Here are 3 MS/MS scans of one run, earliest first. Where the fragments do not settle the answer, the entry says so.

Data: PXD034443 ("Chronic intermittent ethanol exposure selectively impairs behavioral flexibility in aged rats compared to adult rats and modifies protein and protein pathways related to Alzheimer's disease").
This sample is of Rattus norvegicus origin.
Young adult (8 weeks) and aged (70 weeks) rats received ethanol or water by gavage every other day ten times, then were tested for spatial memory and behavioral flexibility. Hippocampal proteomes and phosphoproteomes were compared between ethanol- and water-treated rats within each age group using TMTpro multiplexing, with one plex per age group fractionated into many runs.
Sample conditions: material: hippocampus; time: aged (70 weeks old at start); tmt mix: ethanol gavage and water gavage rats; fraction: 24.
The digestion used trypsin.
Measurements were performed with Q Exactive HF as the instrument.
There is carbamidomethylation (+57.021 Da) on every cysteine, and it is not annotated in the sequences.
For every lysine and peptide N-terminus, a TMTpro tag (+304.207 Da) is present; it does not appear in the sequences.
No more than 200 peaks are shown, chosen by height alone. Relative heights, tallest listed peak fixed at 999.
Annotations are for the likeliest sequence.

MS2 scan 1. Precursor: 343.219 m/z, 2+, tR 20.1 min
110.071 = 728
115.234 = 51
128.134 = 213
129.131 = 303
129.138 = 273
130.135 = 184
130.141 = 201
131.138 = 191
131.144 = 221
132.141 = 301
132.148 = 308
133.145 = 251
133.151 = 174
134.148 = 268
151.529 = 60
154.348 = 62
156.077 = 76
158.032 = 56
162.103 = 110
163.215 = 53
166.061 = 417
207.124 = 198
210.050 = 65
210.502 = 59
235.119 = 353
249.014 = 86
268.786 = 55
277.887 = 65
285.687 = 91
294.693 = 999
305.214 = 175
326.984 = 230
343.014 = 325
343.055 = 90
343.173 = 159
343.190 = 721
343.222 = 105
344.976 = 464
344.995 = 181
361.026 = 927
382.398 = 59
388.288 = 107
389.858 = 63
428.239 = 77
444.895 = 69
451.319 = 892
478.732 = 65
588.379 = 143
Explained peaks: no assignments
Peptide: none found

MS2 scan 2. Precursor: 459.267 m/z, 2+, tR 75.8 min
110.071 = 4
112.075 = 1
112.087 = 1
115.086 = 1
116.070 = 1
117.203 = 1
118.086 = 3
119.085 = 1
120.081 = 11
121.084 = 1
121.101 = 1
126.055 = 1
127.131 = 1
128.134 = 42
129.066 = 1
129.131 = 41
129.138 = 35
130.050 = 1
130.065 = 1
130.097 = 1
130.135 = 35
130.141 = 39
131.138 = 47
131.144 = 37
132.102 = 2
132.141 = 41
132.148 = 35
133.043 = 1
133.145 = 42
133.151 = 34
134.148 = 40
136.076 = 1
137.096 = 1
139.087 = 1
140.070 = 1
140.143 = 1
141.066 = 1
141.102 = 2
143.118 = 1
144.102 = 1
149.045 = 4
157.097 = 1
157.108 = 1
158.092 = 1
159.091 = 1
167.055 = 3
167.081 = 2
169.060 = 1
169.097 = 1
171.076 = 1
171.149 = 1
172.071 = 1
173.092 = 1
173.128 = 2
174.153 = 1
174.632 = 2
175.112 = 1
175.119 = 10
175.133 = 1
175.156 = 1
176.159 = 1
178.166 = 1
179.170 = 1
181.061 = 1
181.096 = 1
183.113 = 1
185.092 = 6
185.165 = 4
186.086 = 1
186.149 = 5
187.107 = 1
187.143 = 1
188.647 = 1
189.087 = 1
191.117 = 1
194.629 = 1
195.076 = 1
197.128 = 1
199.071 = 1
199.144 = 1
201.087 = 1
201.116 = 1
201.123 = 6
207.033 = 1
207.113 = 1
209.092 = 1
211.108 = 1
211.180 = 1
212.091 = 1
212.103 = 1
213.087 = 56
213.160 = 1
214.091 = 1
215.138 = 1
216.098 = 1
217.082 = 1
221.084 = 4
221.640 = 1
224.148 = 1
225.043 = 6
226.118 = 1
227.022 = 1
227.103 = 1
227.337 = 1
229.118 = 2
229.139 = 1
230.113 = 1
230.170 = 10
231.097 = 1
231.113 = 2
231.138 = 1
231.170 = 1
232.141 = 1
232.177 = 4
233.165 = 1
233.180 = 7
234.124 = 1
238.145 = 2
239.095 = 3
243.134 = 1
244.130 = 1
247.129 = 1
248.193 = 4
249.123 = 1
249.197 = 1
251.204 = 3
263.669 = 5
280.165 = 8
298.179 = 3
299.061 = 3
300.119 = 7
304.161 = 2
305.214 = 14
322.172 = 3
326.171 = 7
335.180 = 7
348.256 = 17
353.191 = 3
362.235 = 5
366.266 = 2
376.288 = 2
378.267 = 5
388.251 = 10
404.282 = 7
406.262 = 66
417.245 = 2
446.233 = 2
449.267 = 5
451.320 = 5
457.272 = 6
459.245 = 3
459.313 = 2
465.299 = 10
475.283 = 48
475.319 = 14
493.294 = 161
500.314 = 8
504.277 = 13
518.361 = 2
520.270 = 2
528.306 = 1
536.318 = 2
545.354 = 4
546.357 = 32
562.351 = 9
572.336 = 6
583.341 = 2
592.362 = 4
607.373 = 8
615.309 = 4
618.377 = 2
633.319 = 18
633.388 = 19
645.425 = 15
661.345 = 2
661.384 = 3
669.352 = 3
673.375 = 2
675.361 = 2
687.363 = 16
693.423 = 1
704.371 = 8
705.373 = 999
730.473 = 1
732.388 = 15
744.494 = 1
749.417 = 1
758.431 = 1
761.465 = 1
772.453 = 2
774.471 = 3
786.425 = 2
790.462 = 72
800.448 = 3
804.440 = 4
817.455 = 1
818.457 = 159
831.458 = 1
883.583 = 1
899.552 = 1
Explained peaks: no assignments
Peptide: not identified

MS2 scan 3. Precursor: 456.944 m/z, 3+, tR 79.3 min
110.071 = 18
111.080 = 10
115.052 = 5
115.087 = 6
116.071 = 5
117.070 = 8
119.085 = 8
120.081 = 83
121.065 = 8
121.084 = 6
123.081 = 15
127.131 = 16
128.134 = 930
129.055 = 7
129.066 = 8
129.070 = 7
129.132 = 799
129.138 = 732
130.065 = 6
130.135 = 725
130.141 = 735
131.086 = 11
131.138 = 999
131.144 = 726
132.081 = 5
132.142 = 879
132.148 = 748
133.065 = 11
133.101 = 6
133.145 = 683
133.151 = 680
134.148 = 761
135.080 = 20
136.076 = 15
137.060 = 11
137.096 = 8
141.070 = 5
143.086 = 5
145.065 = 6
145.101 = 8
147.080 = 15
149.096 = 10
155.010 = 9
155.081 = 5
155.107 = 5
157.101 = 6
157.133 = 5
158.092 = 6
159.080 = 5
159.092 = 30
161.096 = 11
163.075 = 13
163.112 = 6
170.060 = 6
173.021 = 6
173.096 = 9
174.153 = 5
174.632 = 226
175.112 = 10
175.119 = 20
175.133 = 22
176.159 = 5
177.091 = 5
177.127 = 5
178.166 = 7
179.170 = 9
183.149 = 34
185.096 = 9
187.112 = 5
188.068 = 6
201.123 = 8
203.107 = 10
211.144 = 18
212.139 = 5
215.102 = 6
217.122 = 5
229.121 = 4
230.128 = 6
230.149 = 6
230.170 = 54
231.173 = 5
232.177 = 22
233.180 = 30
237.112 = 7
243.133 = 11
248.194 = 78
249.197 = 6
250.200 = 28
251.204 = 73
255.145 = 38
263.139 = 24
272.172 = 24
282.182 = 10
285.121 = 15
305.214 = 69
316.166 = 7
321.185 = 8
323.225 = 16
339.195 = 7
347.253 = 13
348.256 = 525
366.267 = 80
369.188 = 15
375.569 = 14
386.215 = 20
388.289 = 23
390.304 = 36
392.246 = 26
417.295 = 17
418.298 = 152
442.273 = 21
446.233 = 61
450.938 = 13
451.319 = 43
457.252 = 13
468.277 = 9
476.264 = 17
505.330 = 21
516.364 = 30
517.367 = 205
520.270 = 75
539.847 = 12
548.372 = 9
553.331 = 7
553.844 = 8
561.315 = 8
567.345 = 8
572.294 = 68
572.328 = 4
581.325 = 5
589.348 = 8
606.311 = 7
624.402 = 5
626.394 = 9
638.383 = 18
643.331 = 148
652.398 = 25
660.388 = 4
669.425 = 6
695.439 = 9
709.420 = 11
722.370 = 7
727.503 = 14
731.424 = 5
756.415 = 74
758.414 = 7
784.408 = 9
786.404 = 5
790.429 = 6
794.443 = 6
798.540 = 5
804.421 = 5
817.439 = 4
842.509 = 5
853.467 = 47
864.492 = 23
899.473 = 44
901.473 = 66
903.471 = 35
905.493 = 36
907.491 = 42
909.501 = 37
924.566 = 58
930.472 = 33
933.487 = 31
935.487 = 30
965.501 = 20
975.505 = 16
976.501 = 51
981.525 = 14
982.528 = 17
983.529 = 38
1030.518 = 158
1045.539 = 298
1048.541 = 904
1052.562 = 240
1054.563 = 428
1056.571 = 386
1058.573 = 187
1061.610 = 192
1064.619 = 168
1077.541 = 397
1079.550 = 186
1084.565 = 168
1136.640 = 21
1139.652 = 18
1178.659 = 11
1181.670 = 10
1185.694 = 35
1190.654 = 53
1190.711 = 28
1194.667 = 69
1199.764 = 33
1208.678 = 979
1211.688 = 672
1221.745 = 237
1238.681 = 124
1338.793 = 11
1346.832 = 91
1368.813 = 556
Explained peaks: no assignments
Peptide: unknown